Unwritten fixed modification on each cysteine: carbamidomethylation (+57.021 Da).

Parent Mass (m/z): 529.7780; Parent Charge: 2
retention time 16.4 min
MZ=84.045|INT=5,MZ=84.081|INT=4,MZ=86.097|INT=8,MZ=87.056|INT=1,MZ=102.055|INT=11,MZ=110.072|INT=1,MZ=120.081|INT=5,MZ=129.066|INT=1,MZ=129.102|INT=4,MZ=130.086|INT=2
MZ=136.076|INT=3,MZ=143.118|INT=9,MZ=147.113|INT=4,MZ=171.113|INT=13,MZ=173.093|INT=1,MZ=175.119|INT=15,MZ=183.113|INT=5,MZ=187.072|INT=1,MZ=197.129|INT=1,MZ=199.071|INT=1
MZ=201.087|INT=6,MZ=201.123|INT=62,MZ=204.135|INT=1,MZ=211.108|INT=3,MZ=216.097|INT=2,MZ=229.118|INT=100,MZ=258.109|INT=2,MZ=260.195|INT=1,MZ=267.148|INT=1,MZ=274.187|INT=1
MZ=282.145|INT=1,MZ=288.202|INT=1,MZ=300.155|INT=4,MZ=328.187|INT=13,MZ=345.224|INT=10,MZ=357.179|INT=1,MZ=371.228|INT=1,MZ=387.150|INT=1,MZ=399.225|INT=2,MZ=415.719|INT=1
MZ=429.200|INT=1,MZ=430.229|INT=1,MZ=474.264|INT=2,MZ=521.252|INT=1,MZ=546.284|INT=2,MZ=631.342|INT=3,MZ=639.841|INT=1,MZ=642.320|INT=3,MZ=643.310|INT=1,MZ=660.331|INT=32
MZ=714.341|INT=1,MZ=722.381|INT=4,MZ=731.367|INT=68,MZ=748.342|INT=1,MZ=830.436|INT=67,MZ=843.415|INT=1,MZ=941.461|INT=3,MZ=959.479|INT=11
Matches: {"VEVAEGEAVR": "99%"}
Modifications: none
Formula: C44H75N13O17
Precursor mass error: +1.0 ppm
Matched intensity: 87%
Bond coverage: 8 of 9
Protein match: Protein LYRIC (MTDH, Q86UE4)
Fragment assignments:
175.119 → y1
274.187 → y2
345.224 → y3
474.264 → y4
660.331 → y6
731.367 → y7
830.436 → y8
415.719 → y8++
959.479 → y9
229.118 → b2
328.187 → b3
399.225 → b4
642.320 → y6-H2O
643.310 → y6-NH3
357.179 → y7-H2O++
941.461 → y9-H2O
211.108 → b2-H2O
201.123 → a2
371.228 → a4
143.118 → int VA-CO
171.113 → int VA
173.093 → int AE-CO
187.072 → int EG
201.087 → int AE
258.109 → int AEG
282.145 → int EVA-H2O
300.155 → int EVA
387.150 → int AEGE
429.200 → int EVAE
84.045 → imm E-H2O
102.055 → imm E

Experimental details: This one is from Homo sapiens. The sample: run type: fraction series; strain: Hep3B; material: cells; health: hepatocellular carcinoma; method: Q Exactive, data-dependent LC-MS/MS; fraction: fraction 13. The data were collected using HCD fragmentation.